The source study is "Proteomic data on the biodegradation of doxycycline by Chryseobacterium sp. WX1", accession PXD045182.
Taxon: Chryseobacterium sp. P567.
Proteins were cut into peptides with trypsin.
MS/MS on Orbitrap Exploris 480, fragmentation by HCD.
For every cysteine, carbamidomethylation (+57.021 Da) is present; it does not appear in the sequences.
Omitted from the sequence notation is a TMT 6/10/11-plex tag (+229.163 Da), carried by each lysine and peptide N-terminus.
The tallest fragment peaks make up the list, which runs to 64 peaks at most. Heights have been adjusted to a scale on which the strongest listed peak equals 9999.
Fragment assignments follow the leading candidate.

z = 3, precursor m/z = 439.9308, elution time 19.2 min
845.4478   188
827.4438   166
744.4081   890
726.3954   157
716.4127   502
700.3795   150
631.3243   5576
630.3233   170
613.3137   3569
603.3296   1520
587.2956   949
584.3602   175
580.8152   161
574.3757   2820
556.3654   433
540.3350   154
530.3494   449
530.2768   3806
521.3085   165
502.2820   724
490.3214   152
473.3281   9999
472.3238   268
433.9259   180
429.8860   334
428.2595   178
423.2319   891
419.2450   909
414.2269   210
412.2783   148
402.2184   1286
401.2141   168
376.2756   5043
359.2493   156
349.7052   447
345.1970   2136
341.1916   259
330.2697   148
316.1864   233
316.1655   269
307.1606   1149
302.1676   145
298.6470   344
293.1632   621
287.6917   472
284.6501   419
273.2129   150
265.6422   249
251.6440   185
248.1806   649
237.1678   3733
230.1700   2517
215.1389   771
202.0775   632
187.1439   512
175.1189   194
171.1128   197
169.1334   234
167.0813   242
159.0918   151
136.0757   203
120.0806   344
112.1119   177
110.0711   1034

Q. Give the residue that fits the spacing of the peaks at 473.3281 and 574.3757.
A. Delta = 101.0476; match: threonine (T) (residue mass 101.0477).

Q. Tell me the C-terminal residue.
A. That is lysine (K).

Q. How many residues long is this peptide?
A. Its length is 8 residues.

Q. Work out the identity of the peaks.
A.
mz,ion
376.28,y1
473.33,y2
237.17,y2^2+
574.38,y3
287.69,y3^2+
345.20,b1
402.22,b2
530.28,b3
631.32,b4
744.41,b5
845.45,b6
359.25,y1-17
556.37,y3-18
613.31,b4-18
726.40,b5-18
827.44,b6-18
502.28,a3
603.33,a4
716.41,a5
433.93,precursor-18^3+
187.14,int TI-28
215.14,int TI
316.19,int TIT
230.17,tag ion

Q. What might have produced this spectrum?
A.
1) N[Deamidated]GQTITPK 0.99